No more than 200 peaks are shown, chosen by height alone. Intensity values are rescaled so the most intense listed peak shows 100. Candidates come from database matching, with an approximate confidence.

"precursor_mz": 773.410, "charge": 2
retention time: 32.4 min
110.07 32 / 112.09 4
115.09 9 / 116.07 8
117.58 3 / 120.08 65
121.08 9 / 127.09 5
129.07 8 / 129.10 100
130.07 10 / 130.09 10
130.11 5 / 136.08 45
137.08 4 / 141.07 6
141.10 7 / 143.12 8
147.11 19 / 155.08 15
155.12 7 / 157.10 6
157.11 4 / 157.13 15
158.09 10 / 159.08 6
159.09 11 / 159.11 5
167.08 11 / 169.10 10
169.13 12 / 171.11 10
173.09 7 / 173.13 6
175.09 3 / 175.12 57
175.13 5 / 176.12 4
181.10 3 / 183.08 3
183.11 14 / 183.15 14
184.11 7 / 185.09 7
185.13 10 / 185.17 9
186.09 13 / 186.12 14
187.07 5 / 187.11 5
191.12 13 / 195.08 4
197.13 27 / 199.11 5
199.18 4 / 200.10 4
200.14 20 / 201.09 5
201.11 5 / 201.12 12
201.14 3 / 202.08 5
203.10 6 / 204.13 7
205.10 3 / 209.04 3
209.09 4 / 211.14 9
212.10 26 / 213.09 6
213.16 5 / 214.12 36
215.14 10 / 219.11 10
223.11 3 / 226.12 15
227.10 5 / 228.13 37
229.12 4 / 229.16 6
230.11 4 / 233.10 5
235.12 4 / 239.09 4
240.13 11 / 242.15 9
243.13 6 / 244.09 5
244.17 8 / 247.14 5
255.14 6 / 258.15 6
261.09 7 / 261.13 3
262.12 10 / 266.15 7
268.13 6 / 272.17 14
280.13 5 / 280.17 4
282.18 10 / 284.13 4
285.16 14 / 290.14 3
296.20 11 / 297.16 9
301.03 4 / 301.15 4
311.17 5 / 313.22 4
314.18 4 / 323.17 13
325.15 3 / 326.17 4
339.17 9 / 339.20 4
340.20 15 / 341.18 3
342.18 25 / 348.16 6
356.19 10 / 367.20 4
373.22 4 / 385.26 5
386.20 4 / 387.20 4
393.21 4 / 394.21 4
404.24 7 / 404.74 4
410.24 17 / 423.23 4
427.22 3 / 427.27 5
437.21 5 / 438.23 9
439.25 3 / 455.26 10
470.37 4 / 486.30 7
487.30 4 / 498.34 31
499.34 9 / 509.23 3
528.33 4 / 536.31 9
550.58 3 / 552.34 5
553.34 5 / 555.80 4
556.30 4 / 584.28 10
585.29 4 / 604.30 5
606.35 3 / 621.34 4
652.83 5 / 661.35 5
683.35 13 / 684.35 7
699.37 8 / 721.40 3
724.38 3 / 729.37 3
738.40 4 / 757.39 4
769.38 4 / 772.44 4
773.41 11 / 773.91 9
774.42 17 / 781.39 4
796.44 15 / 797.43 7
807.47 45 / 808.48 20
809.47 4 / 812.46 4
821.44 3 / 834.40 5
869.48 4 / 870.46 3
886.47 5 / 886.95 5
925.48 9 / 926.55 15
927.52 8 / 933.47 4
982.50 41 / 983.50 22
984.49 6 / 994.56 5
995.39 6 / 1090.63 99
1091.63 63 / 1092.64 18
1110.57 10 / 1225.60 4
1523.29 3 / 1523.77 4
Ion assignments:
y1+ +R	175.12
y2+ +D	290.14
y3+ +F	437.21
y4+ +F	584.28
y5+ +V	683.35
y6+ +I	796.44
y7+ +E	925.48
y8+ +G	982.50
y9++ +K	555.80
y11++ +PN	661.35
b6+	621.34
b6++	311.17
y1-H2O+	157.11
y1-NH3+	158.09
y11-NH3++	652.83
b6-NH3+	604.30
b8-H2O++	423.23
a2+	197.13
precursor++	773.41
imm. R-NH3	112.09
imm. F	120.08
imm. F isotope	121.08
y1+ isotope	176.12
y9++ isotope	556.30
y4+ isotope	585.29
precursor++ isotope	773.91
y8+ isotope	983.50
Rank 1: [Gln->pyro-Glu]-QLPNKGEIVFFDR [0.99]
Mods: cyclisation to pyroglutamate on the N-terminus
Explained intensity: 18%
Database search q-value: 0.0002
Source protein: ADP/GDP-polyphosphate phosphotransferase (NITMOv2_3951, A0A0K2GHC4)
Location: 169-181
Precursor neutral mass: 1544.805 Da
Apparently also in the isolation window: GAVNIPSVPPDLLPR (2+), giving b2+ 129.07, b3+ 228.13, y2+ 272.17, b4+ 342.18, y3+ 385.26, b5+ 455.26, y4+ 498.34, y7+ 807.47, y10+ 1090.63

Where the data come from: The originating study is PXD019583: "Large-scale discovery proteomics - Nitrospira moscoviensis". Biological source: Nitrospira moscoviensis. Enzyme: trypsin. Instrument | Q Exactive.